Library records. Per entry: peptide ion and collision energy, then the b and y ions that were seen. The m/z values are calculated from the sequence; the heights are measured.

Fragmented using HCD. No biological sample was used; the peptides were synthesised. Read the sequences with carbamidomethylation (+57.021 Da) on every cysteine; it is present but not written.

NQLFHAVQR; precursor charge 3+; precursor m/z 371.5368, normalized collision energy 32
(175.119,29) y(1)
(201.627,1) y(3)++
(237.145,1) y(4)++
(243.109,5) b(2)
(303.178,22) y(2)
(305.675,86) y(5)++
(379.209,50) y(6)++
(402.246,32) y(3)
(435.751,5) y(7)++
(473.283,100) y(4)
(610.342,27) y(5)
(757.410,8) y(6)

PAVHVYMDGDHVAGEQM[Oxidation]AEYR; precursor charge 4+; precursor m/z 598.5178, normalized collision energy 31
(169.097,15) b(2)
(175.119,13) y(1)
(203.116,3) b(4)++
(252.650,7) b(5)++
(268.166,8) b(3)
(269.635,3) y(4)++
(334.182,15) b(6)++
(338.182,50) y(2)
(343.152,11) y(5)++
(399.702,3) b(7)++
(405.224,34) b(4)
(407.182,4) y(6)++
(408.182,21) b(11)+++
(441.205,7) b(12)+++
(457.215,5) b(8)++
(464.884,5) b(13)+++
(467.225,44) y(3)
(483.891,3) b(14)+++
(504.293,28) b(5)
(526.905,15) b(15)+++
(538.262,100) y(4)
(543.240,10) b(10)++
(569.591,13) b(16)+++
(611.769,39) b(11)++
(618.603,4) b(17)+++
(642.282,4) b(18)+++
(661.303,21) b(12)++
(667.356,9) b(6)
(685.296,30) b(19)+++
(685.297,30) y(5)
(696.822,19) b(13)++
(725.333,18) b(14)++
(739.820,3) y(13)++
(765.337,3) y(20)+++
(789.854,53) b(15)++
(797.334,10) y(14)++
(853.883,32) b(16)++
(862.854,5) y(15)++
(913.424,8) b(8)
(927.401,6) b(17)++
(944.385,5) y(16)++
(999.420,5) y(8)
(1070.457,8) y(9)
(1085.472,10) b(10)

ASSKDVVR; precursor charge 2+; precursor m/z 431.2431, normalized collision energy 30
(159.076,15) b(2)
(175.119,37) y(1)
(274.187,8) y(2)
(308.692,20) y(5)++
(352.208,51) y(6)++
(373.256,31) y(3)
(395.725,79) y(7)++
(488.283,100) y(4)
(588.299,4) b(6)
(616.378,38) y(5)
(703.410,55) y(6)
(790.442,14) y(7)

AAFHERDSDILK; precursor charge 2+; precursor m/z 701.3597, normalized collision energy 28
(147.113,52) y(1)
(260.197,46) y(2)
(373.281,35) y(3)
(427.209,8) b(4)
(457.709,2) b(8)++
(488.308,2) y(4)
(515.223,100) b(9)++
(556.251,7) b(5)
(556.788,18) y(9)++
(571.765,97) b(10)++
(575.340,21) y(5)
(628.307,58) b(11)++
(630.323,21) y(10)++
(665.841,7) y(11)++
(690.367,3) y(6)
(712.353,4) b(6)
(827.379,24) b(7)
(846.468,6) y(7)
(914.411,2) b(8)
(975.511,7) y(8)
(1029.438,85) b(9)
(1112.569,7) y(9)
(1142.522,62) b(10)
(1255.607,54) b(11)

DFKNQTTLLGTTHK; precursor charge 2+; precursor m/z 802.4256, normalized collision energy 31
(147.113,11) y(1)
(263.103,8) b(2)
(284.172,39) y(2)
(385.219,21) y(3)
(391.198,14) b(3)
(486.267,16) y(4)
(486.280,16) y(9)++
(505.241,32) b(4)
(543.289,76) y(5)
(607.330,11) y(11)++
(633.299,20) b(5)
(656.373,47) y(6)
(671.378,57) y(12)++
(729.373,12) b(13)++
(734.347,7) b(6)
(744.912,45) y(13)++
(769.457,24) y(7)
(835.394,6) b(7)
(870.504,49) y(8)
(971.552,66) y(9)
(1061.563,9) b(9)
(1099.611,45) y(10)
(1213.654,100) y(11)
(1341.749,9) y(12)

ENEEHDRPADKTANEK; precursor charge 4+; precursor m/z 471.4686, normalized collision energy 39
(147.113,64) y(1)
(244.093,25) b(2)
(276.155,42) y(2)
(390.198,44) y(3)
(461.232,100) y(12)+++
(461.235,100) y(4)
(562.283,52) y(5)
(565.302,11) y(10)++
(622.815,21) y(11)++
(690.378,10) y(6)
(820.387,13) y(14)++

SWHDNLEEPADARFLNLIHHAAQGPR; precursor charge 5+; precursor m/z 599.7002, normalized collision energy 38
(175.119,12) y(1)
(263.606,2) b(4)++
(272.172,4) y(2)
(274.119,2) b(2)
(329.193,8) y(3)
(368.696,61) y(7)++
(377.169,2) b(6)++
(411.178,16) b(3)
(437.226,40) y(8)++
(441.691,2) b(7)++
(457.252,9) y(4)
(493.768,6) y(9)++
(526.204,19) b(4)
(528.289,43) y(5)
(550.310,3) y(10)++
(567.653,28) y(15)+++
(599.326,100) y(6)
(605.996,10) y(16)+++
(607.331,2) y(11)++
(629.675,11) y(17)+++
(640.247,38) b(5)
(662.026,43) y(18)+++
(705.040,6) y(19)+++
(736.385,81) y(7)
(737.407,32) y(13)++
(753.331,26) b(6)
(850.976,3) y(15)++
(873.444,44) y(8)
(882.374,18) b(7)
(944.008,3) y(17)++
(986.528,6) y(9)
(992.535,3) y(18)++
(1011.417,3) b(8)
(1099.612,2) y(10)
(1213.655,2) y(11)

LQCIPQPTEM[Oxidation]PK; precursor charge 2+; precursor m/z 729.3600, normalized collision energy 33
(147.113,1) y(1)
(242.150,53) b(2)
(244.166,5) y(2)
(391.201,7) y(3)
(402.181,73) b(3)
(472.231,7) y(8)++
(515.265,4) b(4)
(520.244,3) y(4)
(528.773,1) y(9)++
(621.291,1) y(5)
(718.344,43) y(6)
(740.376,1) b(6)
(846.403,2) y(7)
(943.455,100) y(8)
(1056.539,7) y(9)
(1216.570,12) y(10)

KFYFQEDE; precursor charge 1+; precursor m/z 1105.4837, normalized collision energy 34
(148.060,29) y(1)
(263.087,53) y(2)
(276.171,41) b(2)
(392.130,25) y(3)
(439.234,86) b(3)
(520.189,61) y(4)
(586.302,100) b(4)
(667.257,31) y(5)
(714.361,45) b(5)
(830.320,14) y(6)
(843.404,46) b(6)
(958.430,57) b(7)

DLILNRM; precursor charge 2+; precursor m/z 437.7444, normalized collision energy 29
(150.058,1) y(1)
(229.118,39) b(2)
(267.147,1) y(4)++
(306.159,1) y(2)
(323.689,6) y(5)++
(342.202,7) b(3)
(420.202,27) y(3)
(455.286,1) b(4)
(533.286,100) y(4)
(646.370,78) y(5)
(725.430,1) b(6)
(759.455,1) y(6)

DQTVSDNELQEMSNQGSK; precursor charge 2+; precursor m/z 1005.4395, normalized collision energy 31
(147.113,7) y(1)
(234.145,7) y(2)
(244.093,100) b(2)
(291.166,31) y(3)
(345.140,70) b(3)
(419.225,16) y(4)
(444.209,6) b(4)
(531.241,8) b(5)
(533.268,27) y(5)
(620.300,72) y(6)
(646.268,6) b(6)
(751.340,61) y(7)
(833.373,4) y(15)++
(880.383,61) y(8)
(889.353,11) b(8)
(1008.441,52) y(9)
(1121.526,47) y(10)
(1250.568,14) y(11)
(1259.539,4) b(11)
(1364.611,21) y(12)
(1479.638,20) y(13)
(1566.670,65) y(14)
(1665.738,8) y(15)

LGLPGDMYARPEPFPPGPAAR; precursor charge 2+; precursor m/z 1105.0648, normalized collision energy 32
(171.113,1) b(2)
(175.119,16) y(1)
(246.156,1) y(2)
(414.246,3) y(4)
(471.267,2) y(5)
(568.320,4) y(6)
(646.349,2) y(12)++
(665.373,18) y(7)
(681.867,4) y(13)++
(684.339,2) b(7)
(763.399,3) y(14)++
(828.919,100) y(15)++
(847.402,1) b(8)
(886.433,3) y(16)++
(909.494,29) y(9)
(963.470,16) y(18)++
(1020.012,3) y(19)++
(1048.523,2) y(20)++
(1074.540,11) b(10)
(1135.589,28) y(11)
(1300.635,16) b(12)
(1544.757,8) b(14)
(1795.884,2) b(17)